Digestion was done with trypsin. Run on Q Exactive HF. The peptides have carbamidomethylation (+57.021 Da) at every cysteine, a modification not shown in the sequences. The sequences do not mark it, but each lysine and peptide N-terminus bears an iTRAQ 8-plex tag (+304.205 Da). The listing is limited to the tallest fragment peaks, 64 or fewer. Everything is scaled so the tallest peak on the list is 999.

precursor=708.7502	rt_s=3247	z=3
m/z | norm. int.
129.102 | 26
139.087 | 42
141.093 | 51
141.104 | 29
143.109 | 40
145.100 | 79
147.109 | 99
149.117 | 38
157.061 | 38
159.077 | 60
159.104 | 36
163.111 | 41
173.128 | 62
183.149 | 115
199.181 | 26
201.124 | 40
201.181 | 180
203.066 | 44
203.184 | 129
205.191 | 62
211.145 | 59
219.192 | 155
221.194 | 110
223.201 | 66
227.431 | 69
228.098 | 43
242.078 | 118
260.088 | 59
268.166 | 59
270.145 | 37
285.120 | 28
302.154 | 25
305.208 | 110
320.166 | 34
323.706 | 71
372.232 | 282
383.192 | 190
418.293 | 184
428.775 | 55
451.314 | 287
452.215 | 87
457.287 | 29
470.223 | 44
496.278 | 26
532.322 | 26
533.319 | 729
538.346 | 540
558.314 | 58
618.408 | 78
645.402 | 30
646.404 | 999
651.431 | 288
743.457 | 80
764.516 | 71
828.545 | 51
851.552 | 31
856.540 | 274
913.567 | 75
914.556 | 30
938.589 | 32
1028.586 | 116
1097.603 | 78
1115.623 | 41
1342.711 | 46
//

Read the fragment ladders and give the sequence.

From precursor m/z 708.7502 and charge 3+, the neutral mass comes to 2123.229 Da.

y ladder, starting at 19.018 for water plus a proton, read from the C-terminus:
y1 451.314: +432.296 = K(+304.21)
y2 538.346: +87.032 = S
y3 651.431: +113.085 = L/I
y4 764.516: +113.085 = L/I
y5 851.552: +87.036 = S
y6 938.589: +87.037 = S
Mass difference, last y ion to MH+: 1185.65 = a gap, not read here

The b ions, taken from the N-terminus, build up from a proton (1.007):
b1 418.293: +417.286 = L/I with the terminal +304.21
b2 533.319: +115.026 = D
b3 646.404: +113.085 = L/I
b4 743.457: +97.053 = P
b5 856.540: +113.083 = L/I
b6 913.567: +57.027 = G
b7 1028.586: +115.019 = D
b8 1115.623: +87.037 = S

b 1115.623 plus y 938.589 differs from the neutral mass plus two protons by 71.03 = A

The matched peptide is LDLPIGDSASSLLSK, calculated mass 2123.230 Da. These steps cannot tell L from I.

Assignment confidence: firm
Identified fragments: 159.077: internal SA, 173.128: internal SL-CO, 183.149: internal LP-CO, 201.124: internal SL, 203.066: internal DS, 211.145: internal LP, 242.078: internal GDS-H2O, 260.088: internal GDS, 268.166: internal PIG, 383.192: internal PIGD, 418.293: b(1)+, 451.314: y(1)+, 470.223: internal PIGDS, 533.319: b(2)+, 538.346: y(2)+, 618.408: a(3)+, 646.404: b(3)+, 651.431: y(3)+, 743.457: b(4)+, 764.516: y(4)+, 828.545: a(5)+, 851.552: y(5)+, 856.540: b(5)+, 913.567: b(6)+, 938.589: y(6)+, 1028.586: b(7)+, 1097.603: b(8)-H2O+, 1115.623: b(8)+, 1342.711: b(11)-H2O+